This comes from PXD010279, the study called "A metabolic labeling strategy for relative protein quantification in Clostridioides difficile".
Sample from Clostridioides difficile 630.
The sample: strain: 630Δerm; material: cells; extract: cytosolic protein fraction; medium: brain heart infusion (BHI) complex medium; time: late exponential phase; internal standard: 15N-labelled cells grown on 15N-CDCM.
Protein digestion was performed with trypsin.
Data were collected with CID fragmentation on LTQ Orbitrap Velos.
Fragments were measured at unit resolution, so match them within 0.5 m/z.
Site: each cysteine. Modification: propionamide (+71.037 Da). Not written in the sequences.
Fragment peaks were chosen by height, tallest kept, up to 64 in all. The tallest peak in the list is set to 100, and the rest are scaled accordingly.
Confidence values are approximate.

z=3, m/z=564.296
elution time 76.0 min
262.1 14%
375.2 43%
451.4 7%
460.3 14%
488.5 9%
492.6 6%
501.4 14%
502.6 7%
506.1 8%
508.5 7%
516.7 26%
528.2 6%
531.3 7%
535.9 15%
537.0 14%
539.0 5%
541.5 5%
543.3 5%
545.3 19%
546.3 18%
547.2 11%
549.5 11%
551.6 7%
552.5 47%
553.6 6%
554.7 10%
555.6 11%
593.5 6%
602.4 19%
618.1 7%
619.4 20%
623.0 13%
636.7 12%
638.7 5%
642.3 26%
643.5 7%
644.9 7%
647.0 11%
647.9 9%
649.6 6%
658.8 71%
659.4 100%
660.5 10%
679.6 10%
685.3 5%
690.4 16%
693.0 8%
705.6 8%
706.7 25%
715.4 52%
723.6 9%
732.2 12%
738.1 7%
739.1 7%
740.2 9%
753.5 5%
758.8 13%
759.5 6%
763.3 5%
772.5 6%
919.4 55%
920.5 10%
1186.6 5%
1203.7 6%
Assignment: INYDLANDLGNLISR, probability 0.99
Mods: none
Chemical formula: C73H119N21O25
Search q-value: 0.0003
Observed mass: 1689.866 Da
Order taken from the database: I1-L5, N7-D8
Fragment matches:
659.4	y6
658.8	b12^2+
919.4	b8
715.4	b13^2+
375.2	y3
516.7	b9^2+
619.4	b5
602.4	y5 or b11^2+
545.3	b10^2+
690.4	b6
460.3	b8^2+
501.4	y9^2+
262.1	y2
758.8	b14^2+
660.5	y6 M+1
920.5	b8 M+1
723.6	y13-H2O^2+
488.5	y4
772.5	y7
1186.6	b11-NH3